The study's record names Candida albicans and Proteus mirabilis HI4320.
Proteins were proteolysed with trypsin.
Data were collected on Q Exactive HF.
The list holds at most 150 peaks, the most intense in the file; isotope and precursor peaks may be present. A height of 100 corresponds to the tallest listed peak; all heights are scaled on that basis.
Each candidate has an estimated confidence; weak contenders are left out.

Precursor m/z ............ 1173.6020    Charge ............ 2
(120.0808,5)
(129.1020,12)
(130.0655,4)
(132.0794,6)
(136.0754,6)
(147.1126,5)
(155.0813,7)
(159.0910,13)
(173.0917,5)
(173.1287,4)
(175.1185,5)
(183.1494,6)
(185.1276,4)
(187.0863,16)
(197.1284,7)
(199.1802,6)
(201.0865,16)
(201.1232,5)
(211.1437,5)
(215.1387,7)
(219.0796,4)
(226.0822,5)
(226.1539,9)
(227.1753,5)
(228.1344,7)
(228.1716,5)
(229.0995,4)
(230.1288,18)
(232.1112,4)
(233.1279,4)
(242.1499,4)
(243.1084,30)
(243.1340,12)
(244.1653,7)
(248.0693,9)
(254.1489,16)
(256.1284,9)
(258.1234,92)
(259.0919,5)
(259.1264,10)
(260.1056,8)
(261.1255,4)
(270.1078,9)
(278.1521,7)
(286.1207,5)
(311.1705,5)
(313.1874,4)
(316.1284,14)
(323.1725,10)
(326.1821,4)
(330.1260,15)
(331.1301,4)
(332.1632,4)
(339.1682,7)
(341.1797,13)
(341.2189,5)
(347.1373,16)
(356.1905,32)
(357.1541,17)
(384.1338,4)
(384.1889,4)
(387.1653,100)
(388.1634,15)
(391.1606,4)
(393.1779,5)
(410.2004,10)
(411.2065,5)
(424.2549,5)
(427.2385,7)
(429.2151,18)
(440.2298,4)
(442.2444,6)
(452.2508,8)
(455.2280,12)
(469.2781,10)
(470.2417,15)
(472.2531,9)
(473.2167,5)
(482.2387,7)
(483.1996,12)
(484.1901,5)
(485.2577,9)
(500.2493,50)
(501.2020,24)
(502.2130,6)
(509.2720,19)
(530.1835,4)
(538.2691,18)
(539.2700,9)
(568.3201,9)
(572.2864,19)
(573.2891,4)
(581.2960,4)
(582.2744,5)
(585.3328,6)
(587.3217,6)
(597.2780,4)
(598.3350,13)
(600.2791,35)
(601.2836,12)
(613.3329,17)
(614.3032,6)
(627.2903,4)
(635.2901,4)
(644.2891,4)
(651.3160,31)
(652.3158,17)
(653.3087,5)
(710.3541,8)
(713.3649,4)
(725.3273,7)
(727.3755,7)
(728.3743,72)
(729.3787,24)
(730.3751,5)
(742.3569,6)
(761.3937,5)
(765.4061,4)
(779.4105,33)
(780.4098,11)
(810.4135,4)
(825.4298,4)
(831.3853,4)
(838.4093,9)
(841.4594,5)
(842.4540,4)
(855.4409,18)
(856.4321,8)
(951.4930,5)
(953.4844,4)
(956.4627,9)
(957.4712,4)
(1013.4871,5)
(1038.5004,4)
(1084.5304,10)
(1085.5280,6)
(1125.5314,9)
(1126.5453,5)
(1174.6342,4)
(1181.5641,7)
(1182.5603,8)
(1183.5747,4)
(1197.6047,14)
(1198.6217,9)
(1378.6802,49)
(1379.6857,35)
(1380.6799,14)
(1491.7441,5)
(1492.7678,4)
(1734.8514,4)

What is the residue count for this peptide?
21 residues.

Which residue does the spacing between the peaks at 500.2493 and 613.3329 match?
Between the peaks lies a gap of 113.0836, matching leucine or isoleucine (L/I), for which the residue mass is 113.0841.

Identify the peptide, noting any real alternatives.
AWELINQIPGVSC(+57.02)VKPMGALY (prob. 0.98)

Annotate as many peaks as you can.
136.0754 immonium Y, 159.0910 immonium W, 230.1288 a2, 242.1499 int(GAL), 254.1489 int(PGV), 258.1234 b2, 259.1264 b2 iso1, 260.1056 int(MGA), 286.1207 int(PMG), 341.1797 int(PGVS), 341.2189 int(LIN), 347.1373 int(VSC(+57.02)), 356.1905 int(INQ), 387.1653 b3, 429.2151 int(WEL), 469.2781 int(LINQ), 470.2417 int(PMGAL), 472.2531 a4, 482.2387 b4-H2O, 500.2493 b4, 600.2791 int(PGVSC(+57.02)V), 601.2836 int(PGVSC(+57.02)V) iso1, 613.3329 b5, 651.3160 y6, 652.3158 y6 iso1, 710.3541 b6-NH3, 727.3755 b6, 779.4105 y7, 780.4098 y7 iso1, 810.4135 y15++, 838.4093 b7-NH3, 855.4409 b7, 951.4930 b8-NH3, 953.4844 b17-H2O++, 1038.5004 y9, 1125.5314 y10, 1378.6802 y13, 1379.6857 y13 iso1, 1380.6799 y13 iso2

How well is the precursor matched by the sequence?
Taking 1173.6029 as the calculated m/z, the error equals -0.7 ppm.

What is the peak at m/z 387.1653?
m/z 387.1653, ion b3, the first 3 residues (AWE), charge 1+.

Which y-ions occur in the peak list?
y6, y7, y9, y10, y13 and y15.